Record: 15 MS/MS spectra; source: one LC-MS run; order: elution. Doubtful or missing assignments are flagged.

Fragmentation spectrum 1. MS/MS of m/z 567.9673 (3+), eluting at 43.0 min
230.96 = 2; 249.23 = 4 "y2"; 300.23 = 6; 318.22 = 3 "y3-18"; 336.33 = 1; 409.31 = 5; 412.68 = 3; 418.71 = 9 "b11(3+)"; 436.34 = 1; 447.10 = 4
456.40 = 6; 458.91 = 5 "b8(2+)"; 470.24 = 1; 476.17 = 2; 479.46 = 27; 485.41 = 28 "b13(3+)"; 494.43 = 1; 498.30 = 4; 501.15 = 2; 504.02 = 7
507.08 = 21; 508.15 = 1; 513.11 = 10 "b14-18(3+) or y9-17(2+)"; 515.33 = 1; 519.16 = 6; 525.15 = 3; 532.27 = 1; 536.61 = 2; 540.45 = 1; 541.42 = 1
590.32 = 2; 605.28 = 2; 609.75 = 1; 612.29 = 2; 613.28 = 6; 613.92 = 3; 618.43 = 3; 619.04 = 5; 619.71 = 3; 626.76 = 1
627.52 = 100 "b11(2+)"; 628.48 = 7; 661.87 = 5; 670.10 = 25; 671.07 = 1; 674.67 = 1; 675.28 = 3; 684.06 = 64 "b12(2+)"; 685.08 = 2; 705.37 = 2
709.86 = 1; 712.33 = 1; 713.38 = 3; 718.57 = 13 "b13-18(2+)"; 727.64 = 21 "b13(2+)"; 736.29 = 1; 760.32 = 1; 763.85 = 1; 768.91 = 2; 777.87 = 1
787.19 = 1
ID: RTSNTTVRISHISTE
Confidence: high, 95%
Next best: none
Precursor mass error: -0.3 ppm
Explained intensity: 57%
Protein match: Vigilin 1 (vgl1, O59810)
Neutral mass: 1700.880 Da
Order taken from the database: R1-R8, I9-H11, T14-E15

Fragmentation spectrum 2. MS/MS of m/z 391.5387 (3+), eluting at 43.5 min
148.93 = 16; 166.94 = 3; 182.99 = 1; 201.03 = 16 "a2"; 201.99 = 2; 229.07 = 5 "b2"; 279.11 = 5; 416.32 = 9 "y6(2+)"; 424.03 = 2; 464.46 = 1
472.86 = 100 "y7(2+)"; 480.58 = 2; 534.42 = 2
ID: DILNRQREE
Confidence: high, 90%
Next best: none
Precursor mass error: -0.2 ppm
Explained intensity: 80%
Protein match: UV excision repair protein rhp23 (rhp23, O74803)
Neutral mass: 1171.594 Da
Order taken from the database: D1-I2, N4-E9

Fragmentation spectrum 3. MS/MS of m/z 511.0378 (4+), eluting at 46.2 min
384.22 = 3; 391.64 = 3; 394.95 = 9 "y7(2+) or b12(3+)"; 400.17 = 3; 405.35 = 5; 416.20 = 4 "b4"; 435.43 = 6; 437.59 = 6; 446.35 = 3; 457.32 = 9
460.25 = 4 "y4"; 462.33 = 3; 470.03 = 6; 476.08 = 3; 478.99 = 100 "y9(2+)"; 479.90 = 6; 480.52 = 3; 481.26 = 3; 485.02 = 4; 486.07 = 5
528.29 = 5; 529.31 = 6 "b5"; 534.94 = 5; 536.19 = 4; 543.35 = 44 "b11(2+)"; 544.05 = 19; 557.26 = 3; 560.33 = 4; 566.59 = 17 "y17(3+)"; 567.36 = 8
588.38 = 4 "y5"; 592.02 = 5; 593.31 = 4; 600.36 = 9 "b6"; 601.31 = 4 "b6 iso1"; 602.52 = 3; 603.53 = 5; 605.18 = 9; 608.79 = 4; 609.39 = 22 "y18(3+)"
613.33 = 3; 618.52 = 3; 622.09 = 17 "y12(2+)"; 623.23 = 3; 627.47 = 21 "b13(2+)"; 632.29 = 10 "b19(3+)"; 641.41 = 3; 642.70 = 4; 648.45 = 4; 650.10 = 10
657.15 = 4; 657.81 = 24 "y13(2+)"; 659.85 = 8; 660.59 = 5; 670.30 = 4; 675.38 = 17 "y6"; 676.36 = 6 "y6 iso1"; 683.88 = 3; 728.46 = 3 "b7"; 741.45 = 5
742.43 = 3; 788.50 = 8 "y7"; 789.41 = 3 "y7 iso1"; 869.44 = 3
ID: SEKALAKAGNDPAISKKLAE
Confidence: very high, 99%
Next best: none
Precursor mass error: +0.3 ppm
Explained intensity: 61%
Protein match: 40 kDa peptidyl-prolyl cis-trans isomerase (wis2, Q11004)
Neutral mass: 2040.122 Da
Order taken from the database: S1-E2, G9-D11, P12-A13, K17-A19

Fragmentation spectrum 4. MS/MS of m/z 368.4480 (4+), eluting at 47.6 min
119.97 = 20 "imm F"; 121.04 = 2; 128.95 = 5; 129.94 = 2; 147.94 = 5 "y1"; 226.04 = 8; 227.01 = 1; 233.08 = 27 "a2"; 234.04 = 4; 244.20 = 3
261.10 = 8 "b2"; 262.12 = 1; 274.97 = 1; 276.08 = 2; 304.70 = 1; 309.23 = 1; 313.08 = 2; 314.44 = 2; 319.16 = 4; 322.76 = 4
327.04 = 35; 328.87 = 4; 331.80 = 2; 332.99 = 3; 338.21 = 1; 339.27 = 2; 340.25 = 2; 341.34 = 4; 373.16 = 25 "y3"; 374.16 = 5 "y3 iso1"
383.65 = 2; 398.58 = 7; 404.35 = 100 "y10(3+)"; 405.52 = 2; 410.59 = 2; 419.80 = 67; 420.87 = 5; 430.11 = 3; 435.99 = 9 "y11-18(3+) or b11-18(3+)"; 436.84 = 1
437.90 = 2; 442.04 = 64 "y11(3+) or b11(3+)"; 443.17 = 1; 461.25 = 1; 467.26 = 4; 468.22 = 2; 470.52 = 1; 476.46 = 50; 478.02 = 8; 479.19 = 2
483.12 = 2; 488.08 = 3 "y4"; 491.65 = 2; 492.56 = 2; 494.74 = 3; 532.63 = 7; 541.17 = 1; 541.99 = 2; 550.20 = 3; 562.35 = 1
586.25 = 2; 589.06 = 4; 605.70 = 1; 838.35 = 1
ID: FLSLRQTHDPKE
Confidence: very high, 98%
Next best: none
Precursor mass error: +0.1 ppm
Explained intensity: 48%
Protein match: Eukaryotic translation initiation factor 3 subunit E (int6, O94513)
Neutral mass: 1469.763 Da
Order taken from the database: F1-L2, S3-H8, P10-K11

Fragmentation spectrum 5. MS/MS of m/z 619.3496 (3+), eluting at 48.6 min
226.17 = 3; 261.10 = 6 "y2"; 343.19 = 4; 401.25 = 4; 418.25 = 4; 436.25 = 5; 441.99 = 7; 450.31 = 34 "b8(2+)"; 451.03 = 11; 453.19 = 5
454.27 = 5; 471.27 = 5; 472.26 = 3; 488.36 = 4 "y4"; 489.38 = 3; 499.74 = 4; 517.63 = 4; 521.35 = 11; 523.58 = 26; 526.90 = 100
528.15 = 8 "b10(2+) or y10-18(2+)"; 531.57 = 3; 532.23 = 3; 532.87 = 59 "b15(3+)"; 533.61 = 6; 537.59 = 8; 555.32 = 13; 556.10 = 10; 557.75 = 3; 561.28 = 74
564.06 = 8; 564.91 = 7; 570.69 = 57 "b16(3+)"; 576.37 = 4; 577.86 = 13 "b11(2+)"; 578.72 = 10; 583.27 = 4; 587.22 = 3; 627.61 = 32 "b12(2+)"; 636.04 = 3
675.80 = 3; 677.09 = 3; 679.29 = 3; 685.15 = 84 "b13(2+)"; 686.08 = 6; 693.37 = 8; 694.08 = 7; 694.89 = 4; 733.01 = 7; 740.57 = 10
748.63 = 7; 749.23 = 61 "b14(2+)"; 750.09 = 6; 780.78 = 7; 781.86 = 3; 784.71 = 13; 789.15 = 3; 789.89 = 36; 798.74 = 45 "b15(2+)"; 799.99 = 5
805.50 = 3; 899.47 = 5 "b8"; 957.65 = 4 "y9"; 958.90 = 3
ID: SQRKRGADVGVVDKVIE
Confidence: very high, 99%
Next best: none
Precursor mass error: -0.3 ppm
Explained intensity: 45%
Protein match: Serine--tRNA ligase, cytoplasmic (SPAC29A4.15, O14018)
Neutral mass: 1855.027 Da
Order taken from the database: S1-D8, V9-V11

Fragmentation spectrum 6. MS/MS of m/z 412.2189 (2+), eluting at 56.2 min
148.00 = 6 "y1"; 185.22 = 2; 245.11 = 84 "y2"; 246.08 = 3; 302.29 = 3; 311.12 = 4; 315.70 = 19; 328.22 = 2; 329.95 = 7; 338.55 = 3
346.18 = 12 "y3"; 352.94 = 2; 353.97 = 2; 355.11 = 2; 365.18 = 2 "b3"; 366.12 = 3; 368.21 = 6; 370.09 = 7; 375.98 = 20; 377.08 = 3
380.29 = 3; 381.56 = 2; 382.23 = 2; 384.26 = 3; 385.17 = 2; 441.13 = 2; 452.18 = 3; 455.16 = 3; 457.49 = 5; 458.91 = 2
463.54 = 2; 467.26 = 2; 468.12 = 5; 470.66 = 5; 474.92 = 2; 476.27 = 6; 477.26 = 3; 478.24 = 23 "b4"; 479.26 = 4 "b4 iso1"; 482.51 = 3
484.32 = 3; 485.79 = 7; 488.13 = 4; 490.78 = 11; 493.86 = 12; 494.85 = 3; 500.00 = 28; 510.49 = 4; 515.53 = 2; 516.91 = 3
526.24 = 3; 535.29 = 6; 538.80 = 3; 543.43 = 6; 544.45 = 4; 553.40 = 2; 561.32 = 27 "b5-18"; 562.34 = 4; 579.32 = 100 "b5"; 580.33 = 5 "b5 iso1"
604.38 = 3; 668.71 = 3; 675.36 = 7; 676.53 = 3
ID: HNILTPE
Confidence: moderate, 75%
Next best: none
Neutral mass: 822.423 Da

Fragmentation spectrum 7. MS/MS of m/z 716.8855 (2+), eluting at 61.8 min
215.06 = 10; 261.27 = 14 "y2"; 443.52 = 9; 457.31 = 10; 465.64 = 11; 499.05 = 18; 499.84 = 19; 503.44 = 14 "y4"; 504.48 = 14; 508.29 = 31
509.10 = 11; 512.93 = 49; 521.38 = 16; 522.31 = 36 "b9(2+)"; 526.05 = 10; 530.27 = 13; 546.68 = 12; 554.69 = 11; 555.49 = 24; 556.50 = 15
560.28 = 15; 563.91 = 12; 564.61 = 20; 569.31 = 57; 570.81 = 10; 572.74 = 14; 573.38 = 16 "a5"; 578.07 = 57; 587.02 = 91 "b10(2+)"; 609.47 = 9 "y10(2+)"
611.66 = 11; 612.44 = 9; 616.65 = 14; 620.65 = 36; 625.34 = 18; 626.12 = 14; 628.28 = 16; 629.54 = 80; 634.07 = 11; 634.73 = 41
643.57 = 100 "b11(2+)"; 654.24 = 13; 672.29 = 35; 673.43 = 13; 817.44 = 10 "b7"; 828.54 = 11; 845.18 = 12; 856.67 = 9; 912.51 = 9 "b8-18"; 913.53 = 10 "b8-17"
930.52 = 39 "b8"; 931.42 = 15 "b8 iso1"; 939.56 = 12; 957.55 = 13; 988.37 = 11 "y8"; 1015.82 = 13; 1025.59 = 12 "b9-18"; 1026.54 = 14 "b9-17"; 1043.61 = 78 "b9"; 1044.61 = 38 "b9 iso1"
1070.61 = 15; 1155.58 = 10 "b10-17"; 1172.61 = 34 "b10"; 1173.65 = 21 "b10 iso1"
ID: NTTKRDTLIELE
Confidence: high, 95%
Next best: none
Precursor mass error: -0.3 ppm
Explained intensity: 40%
Protein match: Putative leucine--tRNA ligase, cytoplasmic (lrs1, Q10490)
Neutral mass: 1431.756 Da
Order taken from the database: N1-T2, T3-K4, R5-T7

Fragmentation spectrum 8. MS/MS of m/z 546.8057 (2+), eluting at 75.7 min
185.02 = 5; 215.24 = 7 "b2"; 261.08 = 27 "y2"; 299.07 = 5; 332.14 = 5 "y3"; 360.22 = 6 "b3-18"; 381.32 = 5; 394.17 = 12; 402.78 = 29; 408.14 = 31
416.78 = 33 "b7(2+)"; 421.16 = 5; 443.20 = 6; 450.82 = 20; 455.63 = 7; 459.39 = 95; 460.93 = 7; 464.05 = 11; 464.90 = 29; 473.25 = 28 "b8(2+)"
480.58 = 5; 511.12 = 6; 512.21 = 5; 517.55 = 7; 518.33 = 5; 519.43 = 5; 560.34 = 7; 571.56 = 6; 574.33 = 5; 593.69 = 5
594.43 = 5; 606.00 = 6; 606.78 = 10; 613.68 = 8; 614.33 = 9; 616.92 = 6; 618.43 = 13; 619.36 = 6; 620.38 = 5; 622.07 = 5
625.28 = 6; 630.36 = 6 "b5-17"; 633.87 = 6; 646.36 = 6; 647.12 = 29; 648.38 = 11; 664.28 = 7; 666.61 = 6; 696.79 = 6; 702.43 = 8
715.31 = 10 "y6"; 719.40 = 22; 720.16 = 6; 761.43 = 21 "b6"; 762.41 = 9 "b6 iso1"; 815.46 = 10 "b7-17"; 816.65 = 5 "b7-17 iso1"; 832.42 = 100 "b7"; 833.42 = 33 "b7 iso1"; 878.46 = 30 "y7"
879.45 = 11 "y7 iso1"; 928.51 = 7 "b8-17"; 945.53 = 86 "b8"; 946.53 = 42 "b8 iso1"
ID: ITYRLNALE
Confidence: high, 95%
Next best: none
Precursor mass error: -0.6 ppm
Explained intensity: 48%
Protein match: Protein phosphatase PP2A regulatory subunit A (paa1, Q9UT08)
Neutral mass: 1091.597 Da
Order taken from the database: I1-T2, R4-N6

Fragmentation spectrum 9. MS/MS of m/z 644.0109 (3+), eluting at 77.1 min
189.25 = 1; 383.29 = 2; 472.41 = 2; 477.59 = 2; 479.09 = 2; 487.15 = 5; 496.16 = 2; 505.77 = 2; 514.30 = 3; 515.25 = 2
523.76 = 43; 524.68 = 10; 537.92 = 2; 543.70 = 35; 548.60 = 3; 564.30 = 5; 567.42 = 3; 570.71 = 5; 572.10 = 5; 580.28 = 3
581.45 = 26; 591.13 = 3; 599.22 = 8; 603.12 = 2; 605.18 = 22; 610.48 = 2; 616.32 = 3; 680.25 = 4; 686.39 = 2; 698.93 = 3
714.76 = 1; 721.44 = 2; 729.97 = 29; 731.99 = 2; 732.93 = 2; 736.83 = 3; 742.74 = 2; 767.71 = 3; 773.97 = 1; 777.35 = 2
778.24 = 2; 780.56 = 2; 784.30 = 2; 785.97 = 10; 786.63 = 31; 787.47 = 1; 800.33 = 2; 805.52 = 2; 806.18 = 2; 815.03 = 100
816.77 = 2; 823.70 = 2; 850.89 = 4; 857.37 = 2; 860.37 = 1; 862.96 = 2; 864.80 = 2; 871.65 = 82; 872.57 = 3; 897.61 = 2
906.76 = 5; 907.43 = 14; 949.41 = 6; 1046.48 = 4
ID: no reliable match
Neutral mass: 1929.011 Da

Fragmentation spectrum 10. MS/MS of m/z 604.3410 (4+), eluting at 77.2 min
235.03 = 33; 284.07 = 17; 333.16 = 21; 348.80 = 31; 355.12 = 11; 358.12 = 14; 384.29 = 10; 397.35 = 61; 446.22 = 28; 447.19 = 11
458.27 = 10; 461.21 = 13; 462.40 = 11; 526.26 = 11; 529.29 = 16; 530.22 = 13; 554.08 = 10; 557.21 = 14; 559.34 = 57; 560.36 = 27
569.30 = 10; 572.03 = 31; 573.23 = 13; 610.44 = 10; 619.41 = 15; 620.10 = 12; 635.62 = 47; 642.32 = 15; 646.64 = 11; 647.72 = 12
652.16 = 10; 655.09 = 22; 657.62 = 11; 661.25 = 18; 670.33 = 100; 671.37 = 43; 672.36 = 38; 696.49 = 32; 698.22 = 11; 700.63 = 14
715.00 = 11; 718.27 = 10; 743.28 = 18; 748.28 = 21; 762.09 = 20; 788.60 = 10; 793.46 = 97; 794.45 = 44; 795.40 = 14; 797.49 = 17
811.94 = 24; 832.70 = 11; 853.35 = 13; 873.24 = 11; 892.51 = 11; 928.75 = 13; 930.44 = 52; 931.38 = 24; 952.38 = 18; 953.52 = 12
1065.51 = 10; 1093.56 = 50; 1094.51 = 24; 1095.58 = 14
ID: unidentified
Neutral mass: 2413.335 Da

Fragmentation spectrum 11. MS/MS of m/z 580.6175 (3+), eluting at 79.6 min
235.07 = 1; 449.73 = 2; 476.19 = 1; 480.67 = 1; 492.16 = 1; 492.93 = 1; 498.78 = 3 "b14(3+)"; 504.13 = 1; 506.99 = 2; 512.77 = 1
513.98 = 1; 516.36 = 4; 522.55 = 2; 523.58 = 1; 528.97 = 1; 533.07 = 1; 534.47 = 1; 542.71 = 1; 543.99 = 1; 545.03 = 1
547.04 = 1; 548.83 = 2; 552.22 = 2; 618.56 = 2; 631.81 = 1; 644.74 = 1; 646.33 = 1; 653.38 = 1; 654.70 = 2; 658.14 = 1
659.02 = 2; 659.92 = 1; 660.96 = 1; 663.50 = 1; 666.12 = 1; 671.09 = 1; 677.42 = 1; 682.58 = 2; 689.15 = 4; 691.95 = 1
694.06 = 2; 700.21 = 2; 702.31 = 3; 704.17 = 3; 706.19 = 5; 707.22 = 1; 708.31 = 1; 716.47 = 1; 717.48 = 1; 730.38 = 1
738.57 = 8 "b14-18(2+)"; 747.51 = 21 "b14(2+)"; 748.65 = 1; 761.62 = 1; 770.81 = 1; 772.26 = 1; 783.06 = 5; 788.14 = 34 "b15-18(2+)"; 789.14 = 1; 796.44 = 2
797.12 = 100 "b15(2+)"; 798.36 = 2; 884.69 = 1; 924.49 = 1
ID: LGNAKGYGFVHFDSVE
Confidence: moderate, 70%
Next best: none
Neutral mass: 1738.831 Da

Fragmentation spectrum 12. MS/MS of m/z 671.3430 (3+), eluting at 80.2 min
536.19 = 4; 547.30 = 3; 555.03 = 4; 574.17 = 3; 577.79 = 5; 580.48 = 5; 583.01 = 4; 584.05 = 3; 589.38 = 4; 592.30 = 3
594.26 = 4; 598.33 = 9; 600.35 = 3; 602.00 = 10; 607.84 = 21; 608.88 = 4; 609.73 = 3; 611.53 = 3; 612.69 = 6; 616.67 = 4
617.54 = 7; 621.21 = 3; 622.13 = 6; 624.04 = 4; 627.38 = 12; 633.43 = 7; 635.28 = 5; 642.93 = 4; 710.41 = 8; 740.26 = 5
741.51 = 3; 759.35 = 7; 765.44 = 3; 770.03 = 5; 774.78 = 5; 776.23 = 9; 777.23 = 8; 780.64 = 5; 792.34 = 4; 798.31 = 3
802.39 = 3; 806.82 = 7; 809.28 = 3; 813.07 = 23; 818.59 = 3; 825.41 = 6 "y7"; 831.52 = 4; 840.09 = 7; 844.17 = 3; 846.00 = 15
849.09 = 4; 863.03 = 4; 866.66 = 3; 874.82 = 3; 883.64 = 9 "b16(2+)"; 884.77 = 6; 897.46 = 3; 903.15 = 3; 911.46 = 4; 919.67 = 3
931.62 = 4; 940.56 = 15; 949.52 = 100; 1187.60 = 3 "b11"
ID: [Gln->pyro-Glu]-QVASKDKYNAVYKSLSMP
Confidence: low, 50%
Next best: none
Neutral mass: 2011.007 Da

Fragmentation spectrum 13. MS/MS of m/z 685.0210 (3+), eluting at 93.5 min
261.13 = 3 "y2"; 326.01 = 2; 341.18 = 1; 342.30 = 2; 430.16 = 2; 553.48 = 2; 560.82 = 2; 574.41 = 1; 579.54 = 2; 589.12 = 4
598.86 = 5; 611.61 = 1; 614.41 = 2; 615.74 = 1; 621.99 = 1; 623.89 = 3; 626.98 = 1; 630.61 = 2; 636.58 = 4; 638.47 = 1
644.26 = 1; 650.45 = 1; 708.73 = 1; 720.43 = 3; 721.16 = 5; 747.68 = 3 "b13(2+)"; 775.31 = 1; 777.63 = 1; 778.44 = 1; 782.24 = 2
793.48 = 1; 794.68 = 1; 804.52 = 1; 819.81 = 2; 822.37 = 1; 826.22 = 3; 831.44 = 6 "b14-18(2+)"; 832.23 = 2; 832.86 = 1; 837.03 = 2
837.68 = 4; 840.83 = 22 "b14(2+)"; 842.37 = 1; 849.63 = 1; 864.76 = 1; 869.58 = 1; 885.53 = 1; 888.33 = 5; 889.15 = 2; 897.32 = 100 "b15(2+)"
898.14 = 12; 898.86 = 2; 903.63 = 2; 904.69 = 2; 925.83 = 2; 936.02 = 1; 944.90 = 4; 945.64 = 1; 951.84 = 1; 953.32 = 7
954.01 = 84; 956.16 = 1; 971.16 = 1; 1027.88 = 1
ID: TKILKNDSVESYDWLIE
Confidence: moderate, 70%
Next best: none
Neutral mass: 2052.041 Da

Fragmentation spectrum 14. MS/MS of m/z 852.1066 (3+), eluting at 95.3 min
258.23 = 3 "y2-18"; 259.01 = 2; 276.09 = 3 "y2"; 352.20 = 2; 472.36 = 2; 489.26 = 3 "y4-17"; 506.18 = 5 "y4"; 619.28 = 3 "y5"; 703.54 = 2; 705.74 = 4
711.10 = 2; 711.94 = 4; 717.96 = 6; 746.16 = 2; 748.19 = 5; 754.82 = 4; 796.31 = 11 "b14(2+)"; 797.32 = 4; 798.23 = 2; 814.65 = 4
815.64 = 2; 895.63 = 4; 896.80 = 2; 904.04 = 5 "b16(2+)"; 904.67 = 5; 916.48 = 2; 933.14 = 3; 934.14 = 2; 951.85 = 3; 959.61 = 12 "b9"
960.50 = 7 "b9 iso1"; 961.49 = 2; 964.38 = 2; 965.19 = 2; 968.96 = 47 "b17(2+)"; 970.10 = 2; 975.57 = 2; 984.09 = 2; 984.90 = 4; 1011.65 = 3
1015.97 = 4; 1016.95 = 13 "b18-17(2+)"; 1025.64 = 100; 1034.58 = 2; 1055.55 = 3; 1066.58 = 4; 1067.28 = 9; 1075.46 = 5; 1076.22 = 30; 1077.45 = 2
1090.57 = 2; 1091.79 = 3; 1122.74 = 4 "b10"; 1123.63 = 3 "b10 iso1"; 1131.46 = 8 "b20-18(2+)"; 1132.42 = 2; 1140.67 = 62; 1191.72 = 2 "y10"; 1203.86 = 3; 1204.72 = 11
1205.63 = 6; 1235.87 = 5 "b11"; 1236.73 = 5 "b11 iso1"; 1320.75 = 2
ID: ALKANFTNVYIKNLDTEITEQE
Confidence: very high, 99%
Next best: none
Precursor mass error: +0.7 ppm
Explained intensity: 29%
Protein match: Polyadenylate-binding protein, cytoplasmic and nuclear (pab1, P31209)
Neutral mass: 2553.298 Da
Order taken from the database: A1-V9, N13-L14, D15-T16, T19-E20, Q21-E22

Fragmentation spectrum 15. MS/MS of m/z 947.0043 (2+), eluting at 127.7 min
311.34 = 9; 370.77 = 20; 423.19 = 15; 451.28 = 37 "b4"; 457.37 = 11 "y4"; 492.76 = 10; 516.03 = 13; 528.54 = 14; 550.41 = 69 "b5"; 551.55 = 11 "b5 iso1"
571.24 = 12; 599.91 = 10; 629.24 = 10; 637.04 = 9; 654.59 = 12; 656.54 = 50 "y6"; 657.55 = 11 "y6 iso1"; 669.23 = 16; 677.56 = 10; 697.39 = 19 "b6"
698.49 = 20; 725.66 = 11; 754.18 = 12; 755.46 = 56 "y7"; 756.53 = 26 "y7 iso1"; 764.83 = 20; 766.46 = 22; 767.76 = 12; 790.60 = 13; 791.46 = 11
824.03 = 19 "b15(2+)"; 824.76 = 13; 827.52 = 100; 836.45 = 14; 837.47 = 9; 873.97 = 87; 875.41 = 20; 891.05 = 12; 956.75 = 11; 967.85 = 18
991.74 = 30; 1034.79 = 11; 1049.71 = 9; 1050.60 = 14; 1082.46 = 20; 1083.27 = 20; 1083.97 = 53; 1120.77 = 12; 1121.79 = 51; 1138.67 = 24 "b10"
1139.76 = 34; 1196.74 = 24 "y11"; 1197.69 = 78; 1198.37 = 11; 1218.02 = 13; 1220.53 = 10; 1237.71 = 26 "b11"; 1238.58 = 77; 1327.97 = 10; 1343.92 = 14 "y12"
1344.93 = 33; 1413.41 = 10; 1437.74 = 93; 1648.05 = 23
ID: [Gln->pyro-Glu]-QEPLVFNPTEVKAPLVE
Confidence: very high, 99%
Next best: none
Precursor mass error: +0.5 ppm
Explained intensity: 25%
Protein match: Calnexin homolog (cal1, P36581)
Neutral mass: 1891.994 Da
Order taken from the database: Q1-L4, N7-E10, K12-A13, P14-L15, V16-E17

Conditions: Origin (species): Schizosaccharomyces pombe OY26. Sample details: strain: oy26; material: whole cell lysate; extract: in-gel digest with GluC. For digestion, Glu-C was used. Instrument = LTQ Orbitrap Elite; fragmentation = CID. Fragment masses are of low resolution, good to about 0.5 m/z.